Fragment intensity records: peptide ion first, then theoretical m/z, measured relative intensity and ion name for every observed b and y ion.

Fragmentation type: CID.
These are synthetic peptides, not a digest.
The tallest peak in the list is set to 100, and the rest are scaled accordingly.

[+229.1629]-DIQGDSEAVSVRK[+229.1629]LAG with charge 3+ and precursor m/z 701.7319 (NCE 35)
345.197 23 b1
387.263 1 y5++
436.798 2 y6++
458.281 9 b2
480.314 4 y7++
529.848 3 y8++
565.366 26 y9++
586.340 16 b3
617.418 9 y4
629.888 2 y10++
643.361 10 b4
673.404 48 y11++
730.917 4 y12++
743.889 5 b12++
758.388 51 b5
759.428 32 y13++
773.519 6 y5
823.457 8 y14++
845.420 7 b6
872.588 2 y6
879.999 23 y15++
922.518 1 b13++
959.620 6 y7
974.463 100 b7
1045.500 10 b8
1058.688 4 y8
1129.725 2 y9
1144.568 4 b9
1231.600 1 b10
1345.800 1 y11

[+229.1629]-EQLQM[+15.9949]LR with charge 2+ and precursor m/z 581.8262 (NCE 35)
175.119 17 y1
288.203 16 y2
359.213 47 b1
435.238 5 y3
487.271 44 b2
563.297 14 y4
600.355 50 b3
676.381 16 y5
728.414 100 b4
804.440 44 y6
875.449 46 b5
988.534 39 b6

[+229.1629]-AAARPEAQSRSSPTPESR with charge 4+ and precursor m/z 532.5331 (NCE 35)
175.119 3 y1
244.627 2 y4++
262.151 22 y2
300.195 7 b4++
301.207 1 b1
372.244 3 b2
413.243 3 b6++
423.240 8 b10+++
434.885 1 y12+++
443.282 7 b3
448.761 3 b7++
452.251 4 b11+++
477.899 1 y13+++
481.262 8 b12+++
488.246 10 y4
508.760 3 y9++
510.250 9 y14+++
512.790 7 b8++
513.613 9 b13+++
547.295 6 b14+++
552.276 1 y10++
556.307 3 b9++
562.284 3 y15+++
579.646 1 b15+++
585.963 1 y16+++
599.383 2 b4
609.642 3 y17+++
616.305 5 y11++
622.660 100 b16+++
634.357 2 b10++
651.823 17 y12++
686.347 5 y6
721.389 3 b12++
764.871 12 y14++
773.379 1 y7
860.411 1 y8

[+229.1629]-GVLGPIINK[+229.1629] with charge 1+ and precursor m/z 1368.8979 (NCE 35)
386.260 4 b2
490.319 20 y2
499.344 18 b3
556.366 22 b4
603.403 27 y3
653.418 7 b5
716.487 2 y4
766.502 57 b6
813.540 43 y5
870.561 100 y6
879.586 60 b7
983.645 66 y7
993.629 55 b8
1082.714 19 y8

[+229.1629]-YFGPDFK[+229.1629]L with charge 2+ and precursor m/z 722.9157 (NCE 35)
393.234 7 b1
489.360 3 y2
540.302 6 b2
597.323 6 b3
636.428 21 y3
657.368 100 b7++
694.376 19 b4
809.403 19 b5
848.508 6 y5
905.529 9 y6
956.472 1 b6
1052.598 10 y7

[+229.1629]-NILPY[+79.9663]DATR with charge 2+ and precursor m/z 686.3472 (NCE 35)
276.167 5 y2
344.213 38 b1
347.204 45 y3
457.297 74 b2
458.202 12 y7++
462.231 2 y4
570.381 100 b3
667.434 2 b4
705.260 2 y5
802.313 71 y6
910.464 3 b5
915.397 84 y7
1025.491 52 b6
1028.481 16 y8
1096.528 10 b7
1197.575 4 b8

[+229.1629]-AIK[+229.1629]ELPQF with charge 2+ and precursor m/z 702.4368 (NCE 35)
294.145 2 y2
301.207 7 b1
391.198 30 y3
414.291 5 b2
450.800 94 b4++
504.282 5 y4
507.342 100 b5++
555.868 16 b6++
619.897 89 b7++
771.549 7 b3
900.592 35 b4
990.582 9 y6
1013.676 87 b5
1103.666 8 y7

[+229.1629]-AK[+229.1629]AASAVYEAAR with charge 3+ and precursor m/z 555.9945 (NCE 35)
175.119 11 y1
246.156 1 y2
301.207 4 b1
305.153 1 y5++
317.193 30 y3
329.736 11 b2++
365.255 19 b3++
400.773 30 b4++
444.289 25 b5++
446.236 8 y4
469.241 1 y9++
479.808 47 b6++
504.759 2 y10++
529.342 70 b7++
609.299 14 y5
610.874 48 b8++
658.465 5 b2
675.395 100 b9++
683.388 12 y11++
708.367 13 y6
710.914 64 b10++
729.502 1 b3
746.432 22 b11++
779.405 8 y7
800.539 1 b4
866.437 15 y8
887.571 1 b5
937.474 9 y9
958.609 1 b6
1008.511 6 y10
1057.677 5 b7

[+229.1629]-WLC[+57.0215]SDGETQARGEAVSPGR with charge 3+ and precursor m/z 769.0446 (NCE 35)
329.193 4 y3
416.225 19 y4
515.294 2 y5
529.334 10 b2
564.299 2 y11++
586.331 17 y6
614.823 50 y12++
679.345 2 y13++
689.364 12 b3
707.855 100 y14++
715.373 8 y7
772.395 4 y8
795.880 4 b12++
808.885 4 y16++
860.402 23 b13++
888.900 19 y17++
891.423 67 b5
895.920 6 b14++
945.454 56 b15++
948.445 6 b6
988.970 31 b16++
1066.007 19 b18++
1077.487 25 b7
1178.535 4 b8
1306.594 4 b9
1377.631 2 b10

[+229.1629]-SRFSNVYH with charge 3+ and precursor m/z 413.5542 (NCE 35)
156.077 23 y1
237.155 2 b2++
319.140 3 y2
354.206 1 b4++
383.680 1 y6++
460.761 29 b6++
461.730 18 y7++
532.251 2 y4
542.293 100 b7++
920.515 5 b6

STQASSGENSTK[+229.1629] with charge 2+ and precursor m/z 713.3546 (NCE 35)
317.146 4 b3
376.276 28 y1
388.183 33 b4
475.215 15 b5
476.251 9 y7++
477.323 36 y2
519.767 10 y8++
555.285 17 y9++
562.247 8 b6
564.355 51 y3
619.268 81 b7
669.839 27 y11++
678.398 88 y4
748.311 12 b8
807.441 22 y5
862.354 22 b9
864.462 100 y6
949.386 11 b10
951.494 89 y7
1038.526 67 y8
1050.433 10 b11
1109.564 29 y9

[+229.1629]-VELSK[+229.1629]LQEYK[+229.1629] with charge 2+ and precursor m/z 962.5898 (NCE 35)
329.239 15 b1
376.276 36 y1
458.281 43 b2
508.331 5 b5++
539.339 88 y2
564.873 6 b6++
571.365 24 b3
628.903 15 b7++
633.895 11 y6++
658.397 14 b4
668.382 37 y3
677.411 17 y7++
693.424 27 b8++
733.953 77 y8++
774.956 23 b9++
796.440 39 y4
798.474 52 y9++
909.524 62 y5
1015.655 43 b5
1128.739 45 b6
1256.798 44 b7
1266.782 25 y6
1353.814 50 y7
1385.840 100 b8
1466.898 39 y8
1548.904 45 b9
1595.941 46 y9